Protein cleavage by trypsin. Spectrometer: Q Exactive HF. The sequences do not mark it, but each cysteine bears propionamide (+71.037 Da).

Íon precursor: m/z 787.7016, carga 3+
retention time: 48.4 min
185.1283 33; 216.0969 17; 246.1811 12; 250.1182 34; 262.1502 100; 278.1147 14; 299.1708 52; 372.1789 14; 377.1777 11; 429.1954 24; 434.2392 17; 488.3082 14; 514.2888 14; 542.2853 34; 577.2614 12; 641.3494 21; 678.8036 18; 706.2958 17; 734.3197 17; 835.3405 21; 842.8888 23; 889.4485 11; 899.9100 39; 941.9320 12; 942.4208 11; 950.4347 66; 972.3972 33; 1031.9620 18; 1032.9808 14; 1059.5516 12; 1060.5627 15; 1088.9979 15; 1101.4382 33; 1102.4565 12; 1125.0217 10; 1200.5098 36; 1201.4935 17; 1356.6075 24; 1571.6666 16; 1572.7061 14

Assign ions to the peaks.
- 262.1502: y2 +SR
- 377.1777: y3 +D
- 577.2614: y5 +AE
- 706.2958: y6 +E
- 835.3405: y7 +E
- 972.3972: y8 +H
- 1101.4382: y9 +E
- 1200.5098: y10 +V
- 1356.6075: y12 +GV
- 678.8036: y12++
- 842.8888: y15++ +LSQ
- 899.9100: y16++ +N
- 950.4347: y17++ +T
- 1031.9620: y18++ +Y
- 1088.9979: y19++ +N
- 185.1283: b2 +LA
- 299.1708: b3 +N
- 734.3197: y13-NH3++
- 941.9320: y17-NH3++
- 216.0969: internal-TN
- 250.1182: internal-NY-CO
- 278.1147: internal-NY

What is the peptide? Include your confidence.
LANYTNLSQGVVEHEEAEDSR (almost certain, 99%)

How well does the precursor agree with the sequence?
The computed m/z is 787.7033; the error is therefore -2.1 ppm.

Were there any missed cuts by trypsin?
Missed sites: 0.

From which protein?
Solute carrier family 12 member 7 (SLC12A7, A0AAA9SNA1), residues 159 to 179.

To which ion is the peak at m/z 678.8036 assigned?
m/z 678.8036 is due to y12++, that is, the last 12 residues (GVVEHEEAEDSR), charge 2+.